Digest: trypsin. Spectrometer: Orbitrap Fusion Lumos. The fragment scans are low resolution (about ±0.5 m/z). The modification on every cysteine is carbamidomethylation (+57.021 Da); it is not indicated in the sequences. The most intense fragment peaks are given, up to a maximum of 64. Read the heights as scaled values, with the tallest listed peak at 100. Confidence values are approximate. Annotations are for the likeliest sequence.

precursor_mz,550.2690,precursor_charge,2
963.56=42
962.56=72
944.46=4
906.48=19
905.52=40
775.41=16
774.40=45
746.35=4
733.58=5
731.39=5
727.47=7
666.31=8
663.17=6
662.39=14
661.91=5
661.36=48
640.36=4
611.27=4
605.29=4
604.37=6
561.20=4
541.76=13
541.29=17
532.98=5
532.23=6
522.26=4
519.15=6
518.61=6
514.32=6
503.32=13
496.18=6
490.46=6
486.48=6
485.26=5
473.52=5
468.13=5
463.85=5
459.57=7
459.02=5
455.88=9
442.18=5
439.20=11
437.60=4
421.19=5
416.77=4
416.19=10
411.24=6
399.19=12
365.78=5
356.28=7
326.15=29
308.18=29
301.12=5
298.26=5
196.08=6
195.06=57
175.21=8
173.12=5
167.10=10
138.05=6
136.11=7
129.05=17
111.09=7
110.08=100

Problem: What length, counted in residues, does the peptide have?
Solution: 11 residues long.

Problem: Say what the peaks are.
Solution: 962.56: y10; 195.06: b2; 661.36: y7; 774.40: y8; 963.56: y10 iso1; 905.52: y9; 308.18: b3-H2O; 326.15: b3; 906.48: y9 iso1; 541.29: p-H2O(2+); 775.41: y8 iso1; 503.32: y5; 399.19: y4-NH3; 439.20: b4; 416.19: y4; 167.10: a2; 175.21: y1; 666.31: b7-H2O; 604.37: y6; 496.18: b5; 411.24: a4; 421.19: b4-H2O; 301.12: y3-H2O; 298.26: a3; 485.26: y5-H2O; 944.46: y10-H2O

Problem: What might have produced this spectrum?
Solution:
1. HGMLGTSPSGR: 99%

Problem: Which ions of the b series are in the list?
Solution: b2, b3, b4 and b5.

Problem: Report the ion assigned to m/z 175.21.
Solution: The ion y1 gives the peak at m/z 175.21; it corresponds to the last residue (R), charge 1+.

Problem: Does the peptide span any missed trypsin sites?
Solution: No missed sites.

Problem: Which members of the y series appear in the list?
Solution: y1, y4, y5, y6, y7, y8, y9 and y10.